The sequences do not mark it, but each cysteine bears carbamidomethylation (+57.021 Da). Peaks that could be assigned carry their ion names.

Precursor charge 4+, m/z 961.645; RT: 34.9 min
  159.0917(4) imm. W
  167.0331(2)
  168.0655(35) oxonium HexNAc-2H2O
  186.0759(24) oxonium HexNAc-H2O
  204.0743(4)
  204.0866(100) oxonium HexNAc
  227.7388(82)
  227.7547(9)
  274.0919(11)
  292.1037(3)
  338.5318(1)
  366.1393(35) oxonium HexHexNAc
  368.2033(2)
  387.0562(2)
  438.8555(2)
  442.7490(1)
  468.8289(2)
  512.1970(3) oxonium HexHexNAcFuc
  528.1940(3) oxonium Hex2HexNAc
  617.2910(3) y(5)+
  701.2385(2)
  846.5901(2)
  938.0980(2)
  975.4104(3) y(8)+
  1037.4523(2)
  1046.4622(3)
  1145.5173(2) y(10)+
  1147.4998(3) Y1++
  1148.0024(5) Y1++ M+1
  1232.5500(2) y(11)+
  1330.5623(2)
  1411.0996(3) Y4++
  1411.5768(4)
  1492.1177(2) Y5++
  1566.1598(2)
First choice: LDWLGNCSGLNDESYGYK plus an N-glycan near 1753 Da; its composition is open (90%)
Measured neutral mass: 3842.551 Da

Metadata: The proteins underwent trypsin digestion. Fragmentation mode: HCD.